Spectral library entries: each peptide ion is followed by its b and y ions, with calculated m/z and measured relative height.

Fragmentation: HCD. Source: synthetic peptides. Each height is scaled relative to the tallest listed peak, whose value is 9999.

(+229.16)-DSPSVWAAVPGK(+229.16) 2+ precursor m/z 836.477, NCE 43
345.197[3899] "b1"
376.276[1999] "y1"
432.229[2800] "b2"
433.297[1000] "y2"
530.350[9999] "y3"
616.314[3200] "b4"
629.418[800] "y4"
700.456[500] "y5"
715.382[4099] "b5"
771.493[500] "y6"
901.462[1999] "b6"
972.499[2400] "b7"
1043.536[1500] "b8"

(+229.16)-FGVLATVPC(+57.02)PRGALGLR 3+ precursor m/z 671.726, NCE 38
175.119[9999] "y1"
288.203[460] "y2"
377.239[4253] "b1"
420.264[2184] "y8++"
434.260[2413] "b2"
529.346[460] "y5"
533.328[5864] "b3"
548.806[2988] "y10++"
586.367[2069] "y6"
598.340[1034] "y11++"
646.413[6093] "b4"
648.864[1265] "y12++"
684.382[2873] "y13++"
717.450[6435] "b5"
740.924[3908] "y14++"
790.459[1494] "y15++"
818.497[6552] "b6"
818.969[6435] "y16++"
834.977[460] "b14++"
863.487[3332] "b15++"
917.566[1954] "b7"
920.029[2298] "b16++"
1096.604[1034] "y10"

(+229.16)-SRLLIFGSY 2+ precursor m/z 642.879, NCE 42
182.081[9999] "y1"
269.113[5712] "y2"
317.202[408] "b1"
326.135[612] "y3"
350.239[6122] "b4++"
406.781[3264] "b5++"
473.203[408] "y4"
473.303[2041] "b2"
480.316[2448] "b6++"
508.826[3061] "b7++"
552.342[1837] "b8++"
586.387[1428] "b3"
699.471[4694] "b4"
812.556[4082] "b5"
959.624[1224] "b6"
1016.645[1428] "b7"

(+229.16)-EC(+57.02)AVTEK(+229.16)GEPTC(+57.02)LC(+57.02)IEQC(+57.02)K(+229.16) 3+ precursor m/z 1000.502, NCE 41
359.213[7001] "b1"
376.276[8100] "y1"
519.243[7499] "b2"
536.306[7499] "y2"
590.281[9999] "b3"
638.852[3000] "b7++"
664.365[5297] "y3"
667.363[2900] "b8++"
689.349[8700] "b4"
731.884[8300] "b9++"
790.397[2800] "b5"
793.408[5800] "y4"
830.934[1400] "b11++"
906.492[2500] "y5"
919.439[4399] "b6"
1066.522[2600] "y6"

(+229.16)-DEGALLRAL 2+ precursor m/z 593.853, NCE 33
132.102[400] "y1"
203.139[1600] "y2"
345.197[4499] "b1"
359.240[700] "y3"
472.324[500] "y4"
474.240[2600] "b2"
492.787[9999] "b7++"
528.306[2700] "b8++"
531.261[700] "b3"
602.298[3798] "b4"
713.467[3200] "y7"
715.382[6801] "b5"
828.466[2199] "b6"
842.509[3701] "y8"

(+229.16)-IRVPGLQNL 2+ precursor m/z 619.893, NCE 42
132.102[1837] "y1"
246.145[2142] "y2"
343.254[2142] "b1"
348.242[612] "b4++"
374.203[510] "y3"
376.753[4897] "b5++"
433.295[3469] "b6++"
497.324[9999] "b7++"
499.355[4592] "b2"
554.345[3571] "b8++"
598.424[1020] "b3"
641.362[1837] "y6"
695.477[102] "b4"
740.430[306] "y7"
752.498[2245] "b5"
865.582[2448] "b6"
896.531[612] "y8"
993.641[1122] "b7"
1107.684[408] "b8"

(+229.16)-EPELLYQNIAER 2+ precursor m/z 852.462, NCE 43
175.119[7099] "y1"
304.162[900] "y2"
359.213[9999] "b1"
375.199[1400] "y3"
456.266[600] "b2"
488.283[1400] "y4"
585.308[6000] "b3"
602.326[900] "y5"
698.392[6098] "b4"
730.384[1200] "y6"
811.476[6098] "b5"
893.448[1800] "y7"
974.540[1700] "b6"
1006.532[1300] "y8"
1102.598[700] "b7"
1119.616[1700] "y9"
1216.641[500] "b8"
1248.658[500] "y10"
1345.711[4899] "y11"